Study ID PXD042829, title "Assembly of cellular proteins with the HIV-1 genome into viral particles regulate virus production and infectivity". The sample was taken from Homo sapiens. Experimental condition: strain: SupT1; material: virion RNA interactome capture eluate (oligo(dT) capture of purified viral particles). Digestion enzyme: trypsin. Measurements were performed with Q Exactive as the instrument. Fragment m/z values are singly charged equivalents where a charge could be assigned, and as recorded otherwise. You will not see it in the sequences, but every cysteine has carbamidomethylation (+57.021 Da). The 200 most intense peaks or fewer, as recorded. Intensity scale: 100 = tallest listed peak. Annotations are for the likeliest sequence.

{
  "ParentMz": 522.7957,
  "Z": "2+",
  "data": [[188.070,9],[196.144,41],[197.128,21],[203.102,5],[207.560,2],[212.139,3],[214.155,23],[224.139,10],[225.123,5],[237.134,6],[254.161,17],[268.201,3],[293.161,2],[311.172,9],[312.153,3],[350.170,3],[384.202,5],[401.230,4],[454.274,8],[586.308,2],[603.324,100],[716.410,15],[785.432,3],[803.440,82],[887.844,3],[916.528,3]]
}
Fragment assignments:
203.102	y(2)
350.170	y(3)
603.324	y(5)
716.410	y(6)
803.440	y(7)
916.528	y(8)
293.161	y(5)-18(2+)
785.432	y(7)-18
224.139	b(2)-18
225.123	b(2)-17
311.172	b(3)-18
312.153	b(3)-17
214.155	a(2)
254.161	internal-PR
401.230	internal-PRF
454.274	internal-SLPR
Interpretation: QLSLPRFPS
ID confidence: 0.99
Runners-up: none in contention
Modifications: none | Molecular formula: C48H77N13O13 | Theoretical neutral mass: 1043.5764 Da | Share of listed intensity explained: 75% | Backbone bonds with an ion: 6 of 8 | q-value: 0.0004 | From protein: Proline-rich protein 4 (PRR4, Q16378) | Location: 101-109 | Species: Homo sapiens | Observed mass: 1043.577 Da | Order taken from the database: P5-R6, P8-S9